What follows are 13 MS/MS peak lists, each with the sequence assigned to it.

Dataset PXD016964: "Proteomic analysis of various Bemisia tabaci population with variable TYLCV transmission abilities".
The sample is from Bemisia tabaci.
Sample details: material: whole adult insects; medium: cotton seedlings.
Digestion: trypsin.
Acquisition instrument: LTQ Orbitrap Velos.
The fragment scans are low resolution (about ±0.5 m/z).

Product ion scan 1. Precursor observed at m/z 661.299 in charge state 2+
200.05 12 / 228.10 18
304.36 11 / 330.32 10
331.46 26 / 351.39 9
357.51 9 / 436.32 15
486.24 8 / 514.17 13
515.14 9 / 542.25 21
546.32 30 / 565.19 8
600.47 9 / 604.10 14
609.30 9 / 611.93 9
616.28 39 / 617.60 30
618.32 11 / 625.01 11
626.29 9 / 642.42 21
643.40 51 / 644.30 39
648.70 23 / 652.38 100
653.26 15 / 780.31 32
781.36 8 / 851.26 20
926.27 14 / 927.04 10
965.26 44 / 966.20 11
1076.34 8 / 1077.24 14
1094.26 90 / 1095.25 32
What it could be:
1. NIENAQSESDSK - almost certain
Protein match: Transcription initiation factor TFIID subunit (BEMITA_LOCUS878, M9VAC9) | Measured neutral mass: 1320.583 Da
Explained peaks:
200.05	a2
228.10	b2
436.32	y4
514.17	a5
542.25	b5
565.19	y5
780.31	y7
781.36	y7 isotope
851.26	y8
965.26	y9
966.20	y9 isotope
1076.34	y10-H2O
1094.26	y10
1095.25	y10 isotope

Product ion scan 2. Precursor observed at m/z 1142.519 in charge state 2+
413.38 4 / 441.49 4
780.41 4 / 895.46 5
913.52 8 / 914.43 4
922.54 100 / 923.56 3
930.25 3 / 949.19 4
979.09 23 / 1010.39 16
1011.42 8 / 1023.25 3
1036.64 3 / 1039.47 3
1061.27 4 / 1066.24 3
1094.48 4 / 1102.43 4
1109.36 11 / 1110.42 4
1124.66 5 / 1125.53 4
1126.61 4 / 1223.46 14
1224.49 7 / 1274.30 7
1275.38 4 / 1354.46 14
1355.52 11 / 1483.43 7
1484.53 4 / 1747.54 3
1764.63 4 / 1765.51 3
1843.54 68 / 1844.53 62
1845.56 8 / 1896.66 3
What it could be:
1. IVDIPC[Methylthio]NEMNVDDFLMEIK - almost certain
Protein match: Cytosol aminopeptidase domain-containing protein (BEMITA_LOCUS5440, A0A9P0AA68) | Measured neutral mass: 2283.023 Da
Explained peaks:
780.41	y6
895.46	y7
922.54	y15^2
930.25	b8
979.09	y16^2
1010.39	y8
1011.42	y8 isotope
1036.64	y17^2
1061.27	b9
1109.36	y9
1110.42	y9 isotope
1223.46	y10
1224.49	y10 isotope
1274.30	b11
1275.38	b11 isotope
1354.46	y11
1355.52	y11 isotope
1483.43	y12
1484.53	y12 isotope
1747.54	b15-NH3
1764.63	b15
1765.51	b15 isotope
1843.54	y15
1844.53	y15 isotope

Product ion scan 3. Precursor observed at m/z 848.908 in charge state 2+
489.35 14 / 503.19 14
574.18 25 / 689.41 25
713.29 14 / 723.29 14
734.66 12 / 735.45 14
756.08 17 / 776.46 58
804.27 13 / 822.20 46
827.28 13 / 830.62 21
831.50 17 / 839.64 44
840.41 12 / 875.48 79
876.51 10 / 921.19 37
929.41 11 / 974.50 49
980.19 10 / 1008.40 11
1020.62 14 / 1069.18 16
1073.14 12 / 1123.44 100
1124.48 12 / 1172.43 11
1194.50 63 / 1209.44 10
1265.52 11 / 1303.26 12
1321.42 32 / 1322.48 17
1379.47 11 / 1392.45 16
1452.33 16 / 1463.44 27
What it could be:
1. ADMGGAAC[Methylthio]VVSTVLAASK - almost certain
Protein match: Cytosol aminopeptidase (BEMITA_LOCUS13471, A0A9P0AMW6) | Measured neutral mass: 1695.801 Da
Explained peaks:
489.35	y5
503.19	b6
574.18	b7
689.41	y7
723.29	b8
756.08	y16^2
776.46	y8
804.27	b9-H2O or y17-H2O^2
822.20	b9
839.64	prec-H2O^2
875.48	y9
876.51	y9 isotope
921.19	b10
974.50	y10
1008.40	b11
1123.44	y11
1124.48	y11 isotope
1194.50	y12
1265.52	y13
1321.42	b14
1379.47	y15
1392.45	b15
1463.44	b16

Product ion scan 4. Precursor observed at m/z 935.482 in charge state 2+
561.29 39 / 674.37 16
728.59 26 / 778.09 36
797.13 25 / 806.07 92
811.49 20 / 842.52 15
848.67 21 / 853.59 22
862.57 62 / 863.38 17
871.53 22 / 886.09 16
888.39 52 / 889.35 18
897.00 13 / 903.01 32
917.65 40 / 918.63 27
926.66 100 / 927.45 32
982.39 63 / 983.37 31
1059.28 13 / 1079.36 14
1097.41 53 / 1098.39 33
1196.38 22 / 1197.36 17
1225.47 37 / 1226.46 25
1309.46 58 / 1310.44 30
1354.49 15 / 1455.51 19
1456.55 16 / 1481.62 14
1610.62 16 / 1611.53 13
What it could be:
1. VSEVTEKDGNHITAEIK - almost certain
Protein match: Putative glutamic acid-rich protein (A0A7S5HG48) | Measured neutral mass: 1868.949 Da
Explained peaks:
561.29	y5
674.37	y6
728.59	y13^2
778.09	y14^2
806.07	b15^2
811.49	y7
842.52	y15^2
862.57	b16^2
886.09	y16^2
888.39	b8
889.35	b8 isotope
926.66	prec-H2O^2
982.39	y9
983.37	y9 isotope
1059.28	b10
1079.36	y10-H2O
1097.41	y10
1098.39	y10 isotope
1196.38	b11
1197.36	b11 isotope
1225.47	y11
1226.46	y11 isotope
1309.46	b12
1310.44	b12 isotope
1354.49	y12
1455.51	y13
1456.55	y13 isotope
1481.62	b14
1610.62	b15
1611.53	b15 isotope

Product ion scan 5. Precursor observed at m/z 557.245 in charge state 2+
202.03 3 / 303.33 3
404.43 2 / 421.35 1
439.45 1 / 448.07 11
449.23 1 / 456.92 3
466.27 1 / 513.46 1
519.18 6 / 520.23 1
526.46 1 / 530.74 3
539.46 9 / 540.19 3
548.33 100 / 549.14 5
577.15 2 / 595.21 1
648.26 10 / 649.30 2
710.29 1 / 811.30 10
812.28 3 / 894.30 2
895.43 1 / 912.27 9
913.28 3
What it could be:
1. SNTYEDTQR - almost certain
Protein match: Protein FAM136A (BEMITA_LOCUS13282, A0A9P0ANB6) | Measured neutral mass: 1112.475 Da
Explained peaks:
202.03	b2
448.07	b4-H2O
456.92	y7^2
519.18	y4
520.23	y4 isotope
548.33	prec-H2O^2
577.15	b5-H2O
595.21	b5
648.26	y5
649.30	y5 isotope
811.30	y6 or b7
912.27	y7
913.28	y7 isotope

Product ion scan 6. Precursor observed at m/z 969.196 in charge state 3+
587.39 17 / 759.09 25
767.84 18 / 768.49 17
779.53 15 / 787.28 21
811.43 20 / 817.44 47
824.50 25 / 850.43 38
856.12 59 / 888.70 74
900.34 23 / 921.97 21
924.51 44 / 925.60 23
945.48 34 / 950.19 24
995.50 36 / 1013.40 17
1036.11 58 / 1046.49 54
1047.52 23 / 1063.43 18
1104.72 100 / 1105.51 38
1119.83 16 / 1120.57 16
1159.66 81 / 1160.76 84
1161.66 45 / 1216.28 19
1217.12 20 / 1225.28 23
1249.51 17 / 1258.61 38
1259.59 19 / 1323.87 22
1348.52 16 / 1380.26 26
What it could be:
1. LEDVQLHDLGEVGEIVITKDDTLILK - almost certain
Protein match: Heat shock protein 60 (BEMITA_LOCUS8461, A0A7S5HG04) | Measured neutral mass: 2904.566 Da
Explained peaks:
587.39	y5
767.84	b14^2
779.53	y14^2
817.44	y7
824.50	b15^2
850.43	y23^3
888.70	y24^3
945.48	y8
950.19	b8
1036.11	y19^2
1046.49	y9
1047.52	y9 isotope
1063.43	b9
1104.72	y20^2
1120.57	b10
1159.66	y10
1216.28	y22-H2O^2
1225.28	y22^2
1249.51	b11
1258.61	y11
1259.59	y11 isotope
1348.52	b12
1380.26	b25^2

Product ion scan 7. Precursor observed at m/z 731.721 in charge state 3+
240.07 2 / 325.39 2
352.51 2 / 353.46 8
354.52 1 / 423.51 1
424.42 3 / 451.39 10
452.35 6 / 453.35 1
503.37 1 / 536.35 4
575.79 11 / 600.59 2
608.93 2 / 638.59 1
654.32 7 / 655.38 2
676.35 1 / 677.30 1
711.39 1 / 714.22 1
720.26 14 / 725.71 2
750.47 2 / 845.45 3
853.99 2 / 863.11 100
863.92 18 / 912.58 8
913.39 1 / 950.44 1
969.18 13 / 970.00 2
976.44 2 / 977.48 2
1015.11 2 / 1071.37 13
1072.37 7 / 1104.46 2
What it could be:
1. QQIVPQGNEKPELTQVQEK - highly likely
Protein match: Arrestin (BEMITA_LOCUS6213, A0A4Y6GPC4) | Measured neutral mass: 2192.141 Da
Explained peaks:
451.39	b4-H2O
536.35	y9^2
575.79	y15^3
608.93	y16^3
750.47	y13^2
845.45	y7
863.11	y15^2
912.58	y16^2
969.18	y17^2
976.44	b9-H2O
1015.11	b18-H2O^2
1071.37	y9
1072.37	y9 isotope

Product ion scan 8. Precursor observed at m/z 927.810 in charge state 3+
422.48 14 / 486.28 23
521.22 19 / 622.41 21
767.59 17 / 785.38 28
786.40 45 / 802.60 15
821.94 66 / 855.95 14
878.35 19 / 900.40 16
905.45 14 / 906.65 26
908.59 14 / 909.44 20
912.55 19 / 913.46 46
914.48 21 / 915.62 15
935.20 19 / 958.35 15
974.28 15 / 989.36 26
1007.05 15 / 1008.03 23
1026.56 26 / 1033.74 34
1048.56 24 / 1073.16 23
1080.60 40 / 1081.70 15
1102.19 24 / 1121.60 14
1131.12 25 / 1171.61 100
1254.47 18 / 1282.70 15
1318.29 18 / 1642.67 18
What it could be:
1. [Gln->pyro-Glu]-QFNIKPDYPQEVEALLQYTVFGAK - almost certain
Measured neutral mass: 2780.408 Da
Explained peaks:
486.28	b4
521.22	y5
622.41	y6
785.38	y7
786.40	b13^2
821.94	b14^2
878.35	b15^2
913.46	y8
914.48	y8 isotope
935.20	b16^2
989.36	b8
1026.56	y9
1080.60	b18^2
1121.60	y10-H2O
1131.12	b19^2
1171.61	b20-H2O^2
1254.47	b21^2
1282.70	b22^2
1318.29	b23^2
1642.67	b14

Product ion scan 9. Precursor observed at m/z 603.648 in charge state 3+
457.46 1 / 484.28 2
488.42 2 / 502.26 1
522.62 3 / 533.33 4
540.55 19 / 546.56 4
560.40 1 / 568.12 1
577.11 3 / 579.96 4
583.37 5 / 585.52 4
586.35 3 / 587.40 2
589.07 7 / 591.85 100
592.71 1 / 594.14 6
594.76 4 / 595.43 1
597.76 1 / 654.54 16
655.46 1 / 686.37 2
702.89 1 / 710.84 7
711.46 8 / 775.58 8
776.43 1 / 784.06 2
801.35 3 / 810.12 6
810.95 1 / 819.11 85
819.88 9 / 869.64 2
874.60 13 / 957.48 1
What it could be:
1. ATSELIEAYNKAELEK - almost certain
Protein match: Hypoxia up-regulated protein 1 (BEMITA_LOCUS5271, A0A9P0A9G0) | Measured neutral mass: 1807.922 Da
Explained peaks:
533.33	y9^2
540.55	y14-H2O^3
654.54	y11^2
775.58	y13^2
819.11	y14^2
869.64	y15^2

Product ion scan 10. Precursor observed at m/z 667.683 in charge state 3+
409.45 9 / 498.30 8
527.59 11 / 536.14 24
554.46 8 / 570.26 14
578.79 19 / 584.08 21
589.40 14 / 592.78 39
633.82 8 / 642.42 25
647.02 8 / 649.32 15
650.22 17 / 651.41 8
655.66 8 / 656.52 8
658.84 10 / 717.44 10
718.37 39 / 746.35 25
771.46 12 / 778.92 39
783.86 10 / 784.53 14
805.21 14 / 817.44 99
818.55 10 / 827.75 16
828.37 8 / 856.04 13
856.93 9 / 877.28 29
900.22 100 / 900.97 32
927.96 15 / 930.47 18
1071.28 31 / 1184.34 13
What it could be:
1. LVDHVFDNMIVEELVTK - almost certain
Protein match: Dolichyl-diphosphooligosaccharide--protein glycosyltransferase subunit 1 (BEMITA_LOCUS14207, A0A9P0APJ3) | Measured neutral mass: 2000.027 Da
Explained peaks:
409.45	y7^2
589.40	y5
592.78	b10^2
642.42	b11^2
718.37	y6
771.46	b13^2
817.44	y7
818.55	y7 isotope
827.75	b14^2
877.28	b15^2
927.96	b16^2
930.47	y8
1071.28	b9
1184.34	b10

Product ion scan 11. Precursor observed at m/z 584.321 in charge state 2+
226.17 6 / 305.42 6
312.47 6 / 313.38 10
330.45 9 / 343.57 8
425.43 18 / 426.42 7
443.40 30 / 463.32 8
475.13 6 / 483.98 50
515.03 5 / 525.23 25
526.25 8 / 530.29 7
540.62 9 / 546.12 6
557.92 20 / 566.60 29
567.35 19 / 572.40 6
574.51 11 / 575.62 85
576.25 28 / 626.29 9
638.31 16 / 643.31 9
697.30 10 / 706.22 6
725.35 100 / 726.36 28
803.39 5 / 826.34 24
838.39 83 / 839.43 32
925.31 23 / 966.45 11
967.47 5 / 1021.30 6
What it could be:
1. SNKLSLGYSAK - almost certain
Protein match: Voltage-dependent anion-selective channel (BEMITA_LOCUS10829, A0A9P0G139) | Measured neutral mass: 1166.627 Da
Explained peaks:
443.40	b4
483.98	y9^2
525.23	y5
526.25	y5 isotope
530.29	b5
575.62	prec-H2O^2
576.25	prec-NH3^2
626.29	b6-NH3
638.31	y6
643.31	b6
725.35	y7
726.36	y7 isotope
838.39	y8
839.43	y8 isotope
966.45	y9
967.47	y9 isotope

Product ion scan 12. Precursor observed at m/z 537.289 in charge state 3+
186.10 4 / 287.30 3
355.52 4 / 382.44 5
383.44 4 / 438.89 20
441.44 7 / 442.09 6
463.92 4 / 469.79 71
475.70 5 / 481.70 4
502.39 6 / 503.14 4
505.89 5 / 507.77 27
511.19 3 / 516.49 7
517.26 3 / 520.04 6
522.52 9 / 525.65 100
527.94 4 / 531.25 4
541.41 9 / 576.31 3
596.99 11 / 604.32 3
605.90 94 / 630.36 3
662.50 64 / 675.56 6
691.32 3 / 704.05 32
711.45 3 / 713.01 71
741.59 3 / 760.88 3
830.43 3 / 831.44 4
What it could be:
1. ANTIEAENHVIASLK - almost certain
Measured neutral mass: 1608.845 Da
Explained peaks:
186.10	b2
287.30	b3
441.44	y8^2
505.89	y9^2
507.77	y14-H2O^3
511.19	b5-H2O
541.41	y10^2
596.99	b11^2 or y11-H2O^2
605.90	y11^2
630.36	y6
662.50	y12^2
704.05	y13-H2O^2
713.01	y13^2

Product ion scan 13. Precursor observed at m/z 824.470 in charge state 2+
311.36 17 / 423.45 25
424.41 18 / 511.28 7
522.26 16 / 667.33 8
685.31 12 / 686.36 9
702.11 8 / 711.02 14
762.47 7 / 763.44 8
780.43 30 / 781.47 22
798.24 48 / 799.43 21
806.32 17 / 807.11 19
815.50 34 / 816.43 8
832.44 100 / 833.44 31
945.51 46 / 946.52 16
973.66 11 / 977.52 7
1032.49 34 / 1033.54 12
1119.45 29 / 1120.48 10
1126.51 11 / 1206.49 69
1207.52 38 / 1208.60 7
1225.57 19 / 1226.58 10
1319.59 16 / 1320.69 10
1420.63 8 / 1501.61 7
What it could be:
1. NLTISSSLPNVVYLK - almost certain
Protein match: PDZ domain-containing protein (BEMITA_LOCUS2428, A0A9P0A2X6) | Measured neutral mass: 1646.925 Da
Explained peaks:
511.28	b5-H2O
522.26	y4
685.31	b7-H2O
711.02	y13^2
798.24	b8-H2O
799.43	b8-H2O isotope
815.50	prec-H2O^2
832.44	y7
833.44	y7 isotope
945.51	y8
946.52	y8 isotope
1032.49	y9
1033.54	y9 isotope
1119.45	y10
1120.48	y10 isotope
1126.51	b11
1206.49	y11
1207.52	y11 isotope
1225.57	b12
1226.58	b12 isotope
1319.59	y12
1320.69	y12 isotope
1420.63	y13
1501.61	b14